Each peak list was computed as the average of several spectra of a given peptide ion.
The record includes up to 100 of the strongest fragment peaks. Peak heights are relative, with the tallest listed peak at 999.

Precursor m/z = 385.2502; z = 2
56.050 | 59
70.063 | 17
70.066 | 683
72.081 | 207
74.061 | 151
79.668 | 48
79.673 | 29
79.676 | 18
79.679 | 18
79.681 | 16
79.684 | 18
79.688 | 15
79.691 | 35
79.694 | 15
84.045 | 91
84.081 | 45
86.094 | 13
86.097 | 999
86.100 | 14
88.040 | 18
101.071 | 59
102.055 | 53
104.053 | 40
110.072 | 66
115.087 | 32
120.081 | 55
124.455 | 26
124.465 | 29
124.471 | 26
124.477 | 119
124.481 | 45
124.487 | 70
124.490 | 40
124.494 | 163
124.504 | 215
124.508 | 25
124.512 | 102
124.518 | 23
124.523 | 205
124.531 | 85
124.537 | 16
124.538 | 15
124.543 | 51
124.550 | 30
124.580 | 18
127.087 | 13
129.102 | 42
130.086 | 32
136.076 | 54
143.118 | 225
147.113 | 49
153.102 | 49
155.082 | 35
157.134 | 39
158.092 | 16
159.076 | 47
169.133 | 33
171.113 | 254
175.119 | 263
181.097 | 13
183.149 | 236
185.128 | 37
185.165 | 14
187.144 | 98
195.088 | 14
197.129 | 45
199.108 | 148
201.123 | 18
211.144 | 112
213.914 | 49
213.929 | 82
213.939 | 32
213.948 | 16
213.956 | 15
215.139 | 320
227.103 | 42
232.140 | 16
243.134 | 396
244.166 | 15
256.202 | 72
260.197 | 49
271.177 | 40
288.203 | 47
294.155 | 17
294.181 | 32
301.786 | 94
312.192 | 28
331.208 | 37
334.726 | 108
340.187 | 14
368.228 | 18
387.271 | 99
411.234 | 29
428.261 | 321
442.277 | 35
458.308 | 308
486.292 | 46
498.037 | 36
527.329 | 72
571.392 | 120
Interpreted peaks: 175.119 y1 +R, 288.203 y2 +L, 387.271 y3 +V, 458.308 y4 +A, 571.392 y5 +L, 334.726 y6^2 +P, 199.108 b2 +TP, 312.192 b3 +L, 158.092 y1-NH3, 271.177 y2-NH3, 181.097 b2-H2O, 294.181 b3-H2O, 74.061 a1, 171.113 a2, 157.134 int. LA-CO, 183.149 int. PL-CO, 185.128 int. LA, 211.144 int. PL, 70.066 immonium P, 72.081 immonium V, 86.097 immonium L/I
Ranked matches: {"TPLAVLR": "secure, 99%"}
Molecular formula: C35H64N10O9 | Theoretical neutral mass: 768.4858 Da | Matched intensity: 46% | Protein match: Signal transduction histidine-protein kinase BaeS (baeS, P30847) | Order not shown by the fragments: none

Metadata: The sample under study is from Escherichia coli. The technique used to fragment the peptides was HCD.